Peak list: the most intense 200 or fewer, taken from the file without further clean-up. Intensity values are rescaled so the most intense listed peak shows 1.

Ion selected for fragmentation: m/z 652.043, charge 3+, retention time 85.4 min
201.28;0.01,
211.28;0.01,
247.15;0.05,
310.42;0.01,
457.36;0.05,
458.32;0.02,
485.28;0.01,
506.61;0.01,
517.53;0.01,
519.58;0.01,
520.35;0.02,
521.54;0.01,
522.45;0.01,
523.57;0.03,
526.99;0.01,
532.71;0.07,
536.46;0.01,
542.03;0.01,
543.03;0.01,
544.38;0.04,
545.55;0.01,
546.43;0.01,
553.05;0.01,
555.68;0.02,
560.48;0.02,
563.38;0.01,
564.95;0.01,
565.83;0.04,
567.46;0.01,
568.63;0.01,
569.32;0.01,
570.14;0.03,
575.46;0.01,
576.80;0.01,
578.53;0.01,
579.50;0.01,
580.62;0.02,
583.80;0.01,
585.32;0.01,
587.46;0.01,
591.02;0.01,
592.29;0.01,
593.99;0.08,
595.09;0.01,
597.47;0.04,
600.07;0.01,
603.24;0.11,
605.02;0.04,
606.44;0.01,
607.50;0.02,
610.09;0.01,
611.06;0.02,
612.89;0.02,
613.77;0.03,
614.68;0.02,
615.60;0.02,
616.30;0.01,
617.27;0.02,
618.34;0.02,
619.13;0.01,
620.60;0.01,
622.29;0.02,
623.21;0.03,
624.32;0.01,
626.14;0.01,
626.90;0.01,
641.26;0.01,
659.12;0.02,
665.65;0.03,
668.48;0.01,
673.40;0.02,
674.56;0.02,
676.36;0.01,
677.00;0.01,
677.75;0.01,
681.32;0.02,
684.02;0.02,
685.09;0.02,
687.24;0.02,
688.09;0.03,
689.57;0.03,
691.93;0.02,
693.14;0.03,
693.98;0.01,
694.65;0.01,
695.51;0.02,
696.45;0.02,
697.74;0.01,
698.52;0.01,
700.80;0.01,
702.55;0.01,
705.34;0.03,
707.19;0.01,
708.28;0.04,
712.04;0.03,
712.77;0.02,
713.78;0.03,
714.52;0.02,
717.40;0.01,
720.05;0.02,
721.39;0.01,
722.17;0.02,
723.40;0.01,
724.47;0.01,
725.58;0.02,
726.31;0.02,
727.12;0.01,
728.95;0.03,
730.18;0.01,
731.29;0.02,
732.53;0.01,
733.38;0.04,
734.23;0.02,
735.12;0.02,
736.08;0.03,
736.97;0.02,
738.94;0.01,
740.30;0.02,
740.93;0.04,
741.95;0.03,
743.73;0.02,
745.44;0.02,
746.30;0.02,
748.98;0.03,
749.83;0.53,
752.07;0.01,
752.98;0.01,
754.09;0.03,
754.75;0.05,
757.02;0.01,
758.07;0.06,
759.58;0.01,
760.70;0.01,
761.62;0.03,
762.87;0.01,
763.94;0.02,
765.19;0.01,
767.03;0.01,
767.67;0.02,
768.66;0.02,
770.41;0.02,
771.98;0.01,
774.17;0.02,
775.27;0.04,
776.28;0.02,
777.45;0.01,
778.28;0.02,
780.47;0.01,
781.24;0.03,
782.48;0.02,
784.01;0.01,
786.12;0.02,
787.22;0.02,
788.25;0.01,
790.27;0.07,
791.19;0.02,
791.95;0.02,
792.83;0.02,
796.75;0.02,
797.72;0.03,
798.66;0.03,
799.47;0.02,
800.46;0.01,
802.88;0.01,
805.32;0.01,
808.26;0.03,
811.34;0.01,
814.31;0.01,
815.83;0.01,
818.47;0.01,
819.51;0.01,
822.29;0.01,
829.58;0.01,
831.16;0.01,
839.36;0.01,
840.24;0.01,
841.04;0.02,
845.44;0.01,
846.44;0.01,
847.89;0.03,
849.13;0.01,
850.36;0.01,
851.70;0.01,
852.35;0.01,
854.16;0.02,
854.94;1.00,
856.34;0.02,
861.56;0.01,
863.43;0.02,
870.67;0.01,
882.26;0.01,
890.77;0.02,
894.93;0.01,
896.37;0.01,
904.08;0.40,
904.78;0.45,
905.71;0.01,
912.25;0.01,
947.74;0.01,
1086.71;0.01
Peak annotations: 247.15 is y2, 457.36 is y4, 854.94 is b15^2+, 904.08 is b16^2+, 603.24 is b16^3+, 749.83 is y13^2+ or b13^2+, 458.32 is y4 isotope
Possible peptides:
#1 DLLNMAKKRTNVIPIVE (confidence 0.95)
Mods: none | Elemental formula: C86H152N24O25S | Intensity explained: 36% | Cleavages seen: 3 of 16 | Species: Schizosaccharomyces pombe | Order not shown by the fragments: D1-I13, P14-I15

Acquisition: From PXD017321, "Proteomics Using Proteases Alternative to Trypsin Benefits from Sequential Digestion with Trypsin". The sample was sourced from Schizosaccharomyces pombe OY26. The sample: strain: oy26; material: whole cell lysate; extract: in-gel digest with AspN. Proteins were cut into peptides with Asp-N. Recorded with CID fragmentation (instrument: LTQ Orbitrap Elite). The fragment scans are low resolution (about ±0.5 m/z).